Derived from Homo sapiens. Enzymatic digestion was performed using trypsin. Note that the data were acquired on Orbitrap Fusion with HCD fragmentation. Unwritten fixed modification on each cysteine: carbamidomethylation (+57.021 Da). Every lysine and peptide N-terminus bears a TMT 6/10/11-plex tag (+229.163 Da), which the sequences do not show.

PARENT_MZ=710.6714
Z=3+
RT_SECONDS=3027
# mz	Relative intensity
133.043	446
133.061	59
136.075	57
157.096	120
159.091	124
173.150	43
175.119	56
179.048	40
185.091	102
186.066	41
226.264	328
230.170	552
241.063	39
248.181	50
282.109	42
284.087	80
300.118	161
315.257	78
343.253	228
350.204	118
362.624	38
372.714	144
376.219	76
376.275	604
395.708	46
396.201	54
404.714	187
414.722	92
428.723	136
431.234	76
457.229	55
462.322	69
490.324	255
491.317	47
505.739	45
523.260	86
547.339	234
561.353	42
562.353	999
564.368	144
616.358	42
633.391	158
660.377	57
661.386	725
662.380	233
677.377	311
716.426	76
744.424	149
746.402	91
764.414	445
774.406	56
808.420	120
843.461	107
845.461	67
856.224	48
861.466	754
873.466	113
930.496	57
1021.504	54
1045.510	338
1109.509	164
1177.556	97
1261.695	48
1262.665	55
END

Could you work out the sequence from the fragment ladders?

The precursor sits at m/z 710.6714 with charge 3+, so the neutral mass is 2128.992 Da.

y ladder, read from the C-terminal end, beginning with water plus a proton (19.018):
y1 376.275: +357.257 = K(+229.16)
y2 562.353: +186.078 = W
y3 677.377: +115.024 = D
y4 764.414: +87.037 = S
y5 861.466: +97.052 = P
y6 1021.504: +160.038 = C(+57.02)
Delta (MH+ - last y): 1108.50 = a gap that this step does not resolve

b series, read from the N-terminus, starting from a proton (1.007):
b1 343.253: +342.246 = L/I with the terminal +229.16
b2 490.324: +147.071 = F
b3 547.339: +57.015 = G
b4 661.386: +114.047 = N
b5 808.420: +147.034 = M(+15.99)
b? 1109.509: +301.089 = possibly D + W (order not shown)

From these steps alone: LFGNM[Oxidation]<gap 301.089>CPSDWK. Each L may be isoleucine.

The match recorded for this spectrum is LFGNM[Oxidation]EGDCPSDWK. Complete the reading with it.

Gap 301.089 -> EGD (301.091)
Calculated mass 2128.996 Da; observed 2128.992 Da.

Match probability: 99%
What each peak is:
376.28 y1
562.35 y2
677.38 y3
764.41 y4
861.47 y5
431.23 y5²⁺
1021.50 y6
343.25 b1
490.32 b2
547.34 b3
661.39 b4
808.42 b5
1109.51 b8
746.40 y4-H2O
843.46 y5-H2O
744.42 b5-CH4SO
873.47 b6-CH4SO
1045.51 b8-CH4SO
315.26 a1
462.32 a2
633.39 a4
157.10 int. PS-CO
185.09 int. PS
282.11 int. PSD-H2O
300.12 int. PSD
133.04 immonium C(cam)
159.09 immonium W
230.17 tag ion